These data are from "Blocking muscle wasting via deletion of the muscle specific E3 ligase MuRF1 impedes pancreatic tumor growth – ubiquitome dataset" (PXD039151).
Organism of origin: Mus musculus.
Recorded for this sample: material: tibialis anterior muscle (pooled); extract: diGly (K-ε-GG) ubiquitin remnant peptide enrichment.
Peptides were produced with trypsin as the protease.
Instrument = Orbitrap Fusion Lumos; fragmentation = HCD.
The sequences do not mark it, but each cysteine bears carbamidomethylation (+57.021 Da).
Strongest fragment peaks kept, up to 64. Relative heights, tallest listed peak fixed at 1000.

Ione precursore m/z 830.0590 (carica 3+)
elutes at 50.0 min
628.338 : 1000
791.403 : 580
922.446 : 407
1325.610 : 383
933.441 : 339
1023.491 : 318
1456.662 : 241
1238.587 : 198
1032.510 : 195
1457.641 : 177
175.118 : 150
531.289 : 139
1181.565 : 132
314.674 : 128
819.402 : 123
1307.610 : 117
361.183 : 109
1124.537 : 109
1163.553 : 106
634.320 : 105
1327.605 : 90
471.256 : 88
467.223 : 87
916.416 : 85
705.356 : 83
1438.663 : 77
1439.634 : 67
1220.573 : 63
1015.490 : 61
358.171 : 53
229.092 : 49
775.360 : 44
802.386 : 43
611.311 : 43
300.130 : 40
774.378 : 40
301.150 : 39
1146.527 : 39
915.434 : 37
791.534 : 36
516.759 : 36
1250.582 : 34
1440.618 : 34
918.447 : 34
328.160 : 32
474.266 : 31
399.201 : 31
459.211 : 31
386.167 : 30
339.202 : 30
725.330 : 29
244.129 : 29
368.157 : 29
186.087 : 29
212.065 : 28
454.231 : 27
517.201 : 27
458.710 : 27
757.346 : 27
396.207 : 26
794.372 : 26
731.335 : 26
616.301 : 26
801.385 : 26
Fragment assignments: y(1) = 175.12; y(3) = 361.18; y(4) = 474.27; y(5) = 531.29; y(6) = 628.34; y(6)(2+) = 314.67; y(7) = 791.40; y(7)(2+) = 396.21; y(8) = 922.45; y(9) = 1023.49; y(10) = 1124.54; y(11) = 1181.57; y(12) = 1238.59; y(13) = 1325.61; y(14) = 1456.66; b(2) = 358.17; b(3) = 471.26; b(4) = 634.32; b(5) = 705.36; b(6) = 819.40; b(7) = 933.44; b(7)(2+) = 467.22; b(8) = 1032.51; b(8)(2+) = 516.76; b(9) = 1163.55; b(10) = 1250.58; b(11) = 1307.61; y(6)-17 = 611.31; y(7)-17 = 774.38; y(12)-18 = 1220.57; y(14)-17 = 1439.63; b(3)-17 = 454.23; b(4)-18 = 616.30; b(6)-18 = 801.39; b(7)-18 = 915.43; b(7)-17 = 916.42; b(7)-17(2+) = 458.71; b(8)-17 = 1015.49; b(9)-17 = 1146.53; b(14)-17(2+) = 775.36; AN internal = 186.09; NN internal = 229.09; ANN internal = 300.13; NNV internal = 328.16; PGIA internal = 339.20; ANNV internal = 399.20; b(7)-17(2+) iso1 = 459.21
Call: K(gg)DLYANNVMSGGTTMYPGIADR (0.99)
Modifications: a diglycine remnant of ubiquitin on K1 | Calculated mass: 2487.1522 Da | Mass error: +1.2 ppm | Matched intensity: 89% | Backbone bonds with an ion: 19 of 21 | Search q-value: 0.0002 | Organism: Mus musculus | Stretches of unproven order: K1-D2, A20-D21